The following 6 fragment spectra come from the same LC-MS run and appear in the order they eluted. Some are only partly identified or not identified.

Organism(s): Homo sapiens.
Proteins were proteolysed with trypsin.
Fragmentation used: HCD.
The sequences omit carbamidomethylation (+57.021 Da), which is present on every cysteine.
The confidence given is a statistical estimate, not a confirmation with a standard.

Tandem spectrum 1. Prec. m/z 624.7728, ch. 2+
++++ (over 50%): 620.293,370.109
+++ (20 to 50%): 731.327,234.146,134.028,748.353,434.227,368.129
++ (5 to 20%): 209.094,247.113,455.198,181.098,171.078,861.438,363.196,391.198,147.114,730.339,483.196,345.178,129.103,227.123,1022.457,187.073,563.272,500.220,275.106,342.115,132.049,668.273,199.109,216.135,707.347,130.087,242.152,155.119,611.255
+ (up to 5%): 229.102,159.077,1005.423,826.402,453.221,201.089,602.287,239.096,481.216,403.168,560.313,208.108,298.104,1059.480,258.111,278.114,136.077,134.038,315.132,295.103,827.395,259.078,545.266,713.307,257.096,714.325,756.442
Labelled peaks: 147.114 y1 +K | 234.146 y2 +S | 434.227 y4 +AE | 563.272 y5 +E | 620.293 y6 +G | 748.353 y7 +Q | 861.438 y8 +L | 500.220 b4 | 129.103 y1-H2O | 130.087 y1-NH3 | 216.135 y2-H2O | 345.178 y3-H2O | 545.266 y5-H2O | 602.287 y6-H2O | 730.339 y7-H2O | 731.327 y7-NH3 | 209.094 b2-H2O | 611.255 b5-NH3 | 668.273 b6-NH3 | 199.109 a2 | 159.077 int. GE-CO | 187.073 int. GE | 201.089 int. EA | 242.152 int. LQ | 258.111 int. GEA | 315.132 int. QGE
Sequence: EPCLQGEAESK selected as M+1
Confidence: 0.90

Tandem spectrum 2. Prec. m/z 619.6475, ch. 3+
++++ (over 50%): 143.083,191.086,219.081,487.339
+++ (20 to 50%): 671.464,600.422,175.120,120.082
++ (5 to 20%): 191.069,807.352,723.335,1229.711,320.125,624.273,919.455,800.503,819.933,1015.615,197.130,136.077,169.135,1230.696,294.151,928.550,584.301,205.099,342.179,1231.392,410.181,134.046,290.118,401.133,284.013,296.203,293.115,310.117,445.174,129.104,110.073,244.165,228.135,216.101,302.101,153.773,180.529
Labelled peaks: 175.120 y1 +R | 487.339 y4 +AIK | 600.422 y5 +L | 671.464 y6 +A | 800.503 y7 +E | 928.550 y8 +Q | 819.933 y16++ | 219.081 b2 +SM | 290.118 b3 +A | 191.086 a2 | 216.101 int. SQ | 310.117 int. GHN[Deamidated] | 110.073 imm(H)
Sequence: SMAGSGHN[Deamidated]VSQEALAIKR
Confidence: 0.80
Other possibilities: SMAGSGHNVSQ[Deamidated]EALAIKR (0.05)
The site of the modification is ambiguous.

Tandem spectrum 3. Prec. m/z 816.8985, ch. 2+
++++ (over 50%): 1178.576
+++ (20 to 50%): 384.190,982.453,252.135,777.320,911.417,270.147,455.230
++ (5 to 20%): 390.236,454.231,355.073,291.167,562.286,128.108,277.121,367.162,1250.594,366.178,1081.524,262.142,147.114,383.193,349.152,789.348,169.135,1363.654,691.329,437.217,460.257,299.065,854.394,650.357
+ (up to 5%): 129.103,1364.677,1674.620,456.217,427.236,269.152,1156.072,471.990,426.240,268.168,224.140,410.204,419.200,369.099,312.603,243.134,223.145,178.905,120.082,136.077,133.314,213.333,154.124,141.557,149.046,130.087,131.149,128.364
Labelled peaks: 147.114 y1 +K | 291.167 y3 +GS | 390.236 y4 +V | 562.286 y6 +GD | 691.329 y7 +E | 854.394 y8 +Y | 911.417 y9 +G | 982.453 y10 +A | 1081.524 y11 +V | 1178.576 y12 +P | 1363.654 y14 +NA | 270.147 b2 +[Acetyl]-LN | 384.190 b3 +N | 455.230 b4 +A | 129.103 y1-H2O | 130.087 y1-NH3 | 252.135 b2-H2O | 366.178 b3-H2O | 367.162 b3-NH3 | 437.217 b4-H2O | 128.108 a1 | 427.236 a4 | 268.168 int. APV | 136.077 imm(Y)
Sequence: [Acetyl]-LNNAPVAGYEGDVGSK
Confidence: 0.99

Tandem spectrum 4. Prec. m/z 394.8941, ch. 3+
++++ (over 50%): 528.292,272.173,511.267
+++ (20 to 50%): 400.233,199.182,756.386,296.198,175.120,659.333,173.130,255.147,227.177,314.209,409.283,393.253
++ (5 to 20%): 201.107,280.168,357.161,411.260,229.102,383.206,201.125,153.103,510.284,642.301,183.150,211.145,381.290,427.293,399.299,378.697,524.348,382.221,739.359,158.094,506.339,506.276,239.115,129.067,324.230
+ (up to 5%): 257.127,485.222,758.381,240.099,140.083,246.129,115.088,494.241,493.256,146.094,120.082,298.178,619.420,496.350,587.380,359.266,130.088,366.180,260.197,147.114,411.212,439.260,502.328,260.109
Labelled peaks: 175.120 y1 +R | 272.173 y2 +P | 400.233 y3 +Q | 528.292 y4 +Q | 659.333 y5 +M | 756.386 y6 +P | 378.697 y6++ | 227.177 b2 +LL | 314.209 b3 +S | 427.293 b4 +L | 524.348 b5 +P | 158.094 y1-NH3 | 255.147 y2-NH3 | 382.221 y3-H2O | 383.206 y3-NH3 | 510.284 y4-H2O | 511.267 y4-NH3 | 642.301 y5-NH3 | 739.359 y6-NH3 | 296.198 b3-H2O | 409.283 b4-H2O | 506.339 b5-H2O | 199.182 a2 | 399.299 a4 | 496.350 a5 | 173.130 int. LS-CO | 183.150 int. LP-CO | 201.107 int. PM-CO | 201.125 int. LS | 211.145 int. LP | 229.102 int. PM | 257.127 int. QQ | 260.109 int. MQ | 280.168 int. SLP-H2O | 298.178 int. SLP | 357.161 int. PMQ | 411.260 int. LSLP | 485.222 int. PMQQ
Sequence: LLSLPMQQPR
Confidence: 0.99

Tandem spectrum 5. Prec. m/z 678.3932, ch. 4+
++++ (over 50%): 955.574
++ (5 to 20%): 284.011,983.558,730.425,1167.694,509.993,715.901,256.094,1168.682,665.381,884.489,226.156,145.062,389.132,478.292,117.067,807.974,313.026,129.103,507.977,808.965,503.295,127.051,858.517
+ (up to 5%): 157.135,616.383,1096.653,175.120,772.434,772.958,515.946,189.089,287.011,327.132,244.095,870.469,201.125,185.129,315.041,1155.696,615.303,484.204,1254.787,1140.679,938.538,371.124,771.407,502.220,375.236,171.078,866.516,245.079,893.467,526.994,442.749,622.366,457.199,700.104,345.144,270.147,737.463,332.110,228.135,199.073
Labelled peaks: 175.120 y1 +R | 375.236 y3 +SL | 503.295 y4 +Q | 616.383 y5 +I | 730.425 y6 +N | 858.517 y7 +K | 955.574 y8 +P | 478.292 y8++ | 1155.696 y10 +SI | 665.381 y12++ +SS | 715.901 y13++ +T | 807.974 y15++ +AI | 145.062 b2 +GS | 389.132 b4 +ED | 502.220 b5 +L | 615.303 b6 +L | 884.489 b8 +LR | 442.749 b8++ | 983.558 b9 +V | 1096.653 b10 +L | 1167.694 b11 +A | 1168.682 b22++ | 938.538 y8-NH3 | 127.051 b2-H2O | 256.094 b3-H2O | 371.124 b4-H2O | 484.204 b5-H2O | 117.067 a2 | 157.135 int. LA-CO | 171.078 int. TS-H2O | 185.129 int. LA | 189.089 int. TS | 201.125 int. SI | 226.156 int. PK | 228.135 int. NI | 245.079 int. ED | 332.110 int. SED
Sequence: GSEDLLLRVLAITSSSIPKNIQSLR
Confidence: 0.99

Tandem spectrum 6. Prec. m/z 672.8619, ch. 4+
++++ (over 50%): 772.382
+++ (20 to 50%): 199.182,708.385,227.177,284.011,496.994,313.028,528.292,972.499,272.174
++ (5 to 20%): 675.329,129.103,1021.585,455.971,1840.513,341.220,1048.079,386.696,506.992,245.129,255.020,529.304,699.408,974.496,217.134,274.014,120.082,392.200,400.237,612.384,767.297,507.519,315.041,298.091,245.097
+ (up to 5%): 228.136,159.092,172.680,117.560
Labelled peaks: 272.174 y2 +PR | 400.237 y3 +Q | 528.292 y4 +Q | 675.329 y5 +M[Oxidation] | 772.382 y6 +P | 386.696 y6++ | 972.499 y8 +SL | 227.177 b2 +IL | 341.220 b3 +N | 708.385 y6-CH4SO | 1021.585 y9-CH4SO | 974.496 b8-H2O | 199.182 a2 | 217.134 int. PF-CO | 228.136 int. LN | 245.097 int. PM[Oxidation] | 245.129 int. PF | 392.200 int. PFF | 120.082 imm(F)
Sequence: ILNPFFMEIAADKLLSLPM[Oxidation]QQPR
Confidence: 0.90